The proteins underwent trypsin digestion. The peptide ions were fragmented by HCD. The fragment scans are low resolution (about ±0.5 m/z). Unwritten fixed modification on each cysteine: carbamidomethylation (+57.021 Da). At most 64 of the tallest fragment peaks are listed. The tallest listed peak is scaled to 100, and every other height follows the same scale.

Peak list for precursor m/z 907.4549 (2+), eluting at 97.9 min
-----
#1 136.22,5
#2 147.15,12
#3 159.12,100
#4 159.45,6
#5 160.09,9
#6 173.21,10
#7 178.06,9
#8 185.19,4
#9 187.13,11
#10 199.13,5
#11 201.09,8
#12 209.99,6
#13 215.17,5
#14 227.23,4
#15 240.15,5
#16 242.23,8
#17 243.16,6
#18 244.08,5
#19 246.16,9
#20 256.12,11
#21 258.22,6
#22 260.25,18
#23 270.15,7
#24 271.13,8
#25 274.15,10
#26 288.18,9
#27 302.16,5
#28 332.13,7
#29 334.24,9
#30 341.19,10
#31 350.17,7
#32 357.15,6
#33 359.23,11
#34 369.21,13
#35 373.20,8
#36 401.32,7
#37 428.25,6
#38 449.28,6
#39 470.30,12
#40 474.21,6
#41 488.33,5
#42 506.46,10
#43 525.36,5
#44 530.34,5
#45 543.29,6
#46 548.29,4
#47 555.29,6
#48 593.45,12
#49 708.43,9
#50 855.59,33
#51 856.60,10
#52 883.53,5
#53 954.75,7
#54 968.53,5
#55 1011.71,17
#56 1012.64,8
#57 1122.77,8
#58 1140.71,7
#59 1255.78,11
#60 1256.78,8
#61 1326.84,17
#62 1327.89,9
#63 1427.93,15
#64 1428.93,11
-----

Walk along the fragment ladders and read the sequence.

The uncharged mass of the precursor at m/z 907.4549 (2+) is 1812.895 Da.

y series, reading in from the C-terminus, initial value water plus a proton (19.018):
y1 147.15: +128.13 = K/Q
y2 260.25: +113.10 = L/I
y4 506.46: +246.21 = a mass that would fit D + M, or F + V, or M(+15.99) + V
y5 593.45: +86.99 = S
y6 708.43: +114.98 = D
y7 855.59: +147.16 = F
y8 954.75: +99.16 = V
y9 1011.71: +56.96 = G
y10 1140.71: +129.00 = E
y11 1255.78: +115.07 = D
y12 1326.84: +71.06 = A
y13 1427.93: +101.09 = T
Beyond the last y ion, up to the whole peptide (MH+): 385.97 = a gap, left open

Here is the b series, read from the N-terminus and starting from a proton (1.007):
b2 201.09: +200.08 = a mass that would fit A + E, or L/I + S, or T + V
b4 488.33: +287.24 = a mass that would fit M + R, or T + W

From b 201.09, y 1427.93 and the neutral mass: 185.89 = W

Sequence with mass gaps: [200.08 Da]WTADEGVFDS[246.21 Da]L(K/Q). I and L are not distinguished.

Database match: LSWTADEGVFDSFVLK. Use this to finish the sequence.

Gap 200.08 -> LS (200.116)
Gap 246.21 -> FV (246.137)
Peptide mass: 1812.893 Da (calculated).

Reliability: confident, 99%
Annotated peaks:
159.12 → immonium W
855.59 → y7
260.25 → y2
1326.84 → y12
1011.71 → y9
1427.93 → y13
369.21 → b3-H2O
593.45 → y5
147.15 → y1
470.30 → b4-H2O
1255.78 → y11
359.23 → y3 or a3
1428.93 → y13 isotope
856.60 → y7 isotope
506.46 → y4
173.21 → a2
708.43 → y6
1327.89 → y12 isotope
201.09 → b2
1256.78 → y11 isotope
1012.64 → y9 isotope
1122.77 → y10-H2O
242.23 → y2-H2O
1140.71 → y10
954.75 → y8
488.33 → b4